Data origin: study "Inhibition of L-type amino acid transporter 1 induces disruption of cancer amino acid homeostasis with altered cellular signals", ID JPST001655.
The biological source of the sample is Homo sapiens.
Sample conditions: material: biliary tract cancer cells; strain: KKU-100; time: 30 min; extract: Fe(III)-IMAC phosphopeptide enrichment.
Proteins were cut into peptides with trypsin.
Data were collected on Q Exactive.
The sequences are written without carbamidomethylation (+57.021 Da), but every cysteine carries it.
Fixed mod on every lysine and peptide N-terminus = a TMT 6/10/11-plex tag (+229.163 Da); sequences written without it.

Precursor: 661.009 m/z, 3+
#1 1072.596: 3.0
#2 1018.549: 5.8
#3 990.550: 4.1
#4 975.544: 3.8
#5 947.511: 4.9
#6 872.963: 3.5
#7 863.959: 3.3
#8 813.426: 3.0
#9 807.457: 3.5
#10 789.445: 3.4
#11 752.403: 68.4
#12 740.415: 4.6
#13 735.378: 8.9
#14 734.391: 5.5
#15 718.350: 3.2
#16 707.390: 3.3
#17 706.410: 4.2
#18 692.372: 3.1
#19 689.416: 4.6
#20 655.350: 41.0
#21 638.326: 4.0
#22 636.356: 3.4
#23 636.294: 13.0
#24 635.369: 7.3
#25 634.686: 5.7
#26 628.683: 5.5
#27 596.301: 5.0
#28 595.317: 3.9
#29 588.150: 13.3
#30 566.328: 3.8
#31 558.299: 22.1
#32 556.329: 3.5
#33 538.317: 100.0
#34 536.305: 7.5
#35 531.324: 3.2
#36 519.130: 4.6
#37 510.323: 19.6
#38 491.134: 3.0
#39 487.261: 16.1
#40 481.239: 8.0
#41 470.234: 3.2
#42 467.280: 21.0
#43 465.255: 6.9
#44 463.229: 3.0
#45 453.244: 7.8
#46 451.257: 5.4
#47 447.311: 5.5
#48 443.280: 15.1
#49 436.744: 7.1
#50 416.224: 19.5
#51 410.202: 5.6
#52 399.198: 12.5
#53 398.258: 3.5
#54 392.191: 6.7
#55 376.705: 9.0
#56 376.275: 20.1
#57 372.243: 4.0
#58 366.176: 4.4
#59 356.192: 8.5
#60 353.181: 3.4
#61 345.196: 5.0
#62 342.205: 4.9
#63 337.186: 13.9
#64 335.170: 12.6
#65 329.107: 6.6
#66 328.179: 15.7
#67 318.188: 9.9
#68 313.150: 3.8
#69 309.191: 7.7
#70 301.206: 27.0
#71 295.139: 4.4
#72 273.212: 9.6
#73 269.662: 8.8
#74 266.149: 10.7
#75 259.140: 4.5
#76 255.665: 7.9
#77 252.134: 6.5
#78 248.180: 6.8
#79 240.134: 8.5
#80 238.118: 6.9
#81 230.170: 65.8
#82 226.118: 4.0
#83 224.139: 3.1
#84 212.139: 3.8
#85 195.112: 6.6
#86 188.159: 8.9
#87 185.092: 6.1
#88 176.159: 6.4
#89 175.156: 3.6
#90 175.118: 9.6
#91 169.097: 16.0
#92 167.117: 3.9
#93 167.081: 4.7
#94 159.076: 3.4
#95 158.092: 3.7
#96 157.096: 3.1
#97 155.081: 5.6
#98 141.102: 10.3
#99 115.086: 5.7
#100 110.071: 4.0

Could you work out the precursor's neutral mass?
Using (m/z − 1.00728) × 3, the mass is 1980.005 Da.

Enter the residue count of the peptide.
Its length is 19 residues.

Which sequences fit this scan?
APS(+79.97)APPGTGALPPAAPSGR [0.99]

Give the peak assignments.
141.102 internal AP-28, 155.081 internal PG, 157.096 internal PS-28, 158.092 y_1-17, 159.076 internal GT, 167.081 internal PS-18, 167.117 internal PP-28, 169.097 internal AP, 175.118 y_1, 185.092 internal PS, 195.112 internal PP, 230.170 tag ion, 240.134 internal PAA, 252.134 internal PPG, 266.149 internal APP, 273.212 a_1, 301.206 b_1, 313.150 internal PGTG, 328.179 y_7^2+, 337.186 internal PPAA, 353.181 internal PPGT, 376.705 y_8^2+, 398.258 b_2, 399.198 y_4-17, 410.202 internal PPGTG, 416.224 y_4, 467.280 b_3-98, 470.234 y_5-17, 481.239 internal PPGTGA, 487.261 y_5, 538.317 b_4-98, 558.299 y_6, 635.369 b_5-98, 636.294 b_4, 638.326 y_7-17, 655.350 y_7, 734.391 y_8-18, 735.378 y_8-17, 752.403 y_8, 789.445 b_7-98, 947.511 b_9-98, 1018.549 b_10-98

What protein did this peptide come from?
Probable E3 ubiquitin-protein ligase IRF2BPL (IRF2BPL, Q9H1B7), residues 517 to 535.

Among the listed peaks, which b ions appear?
b1, b2 and b4.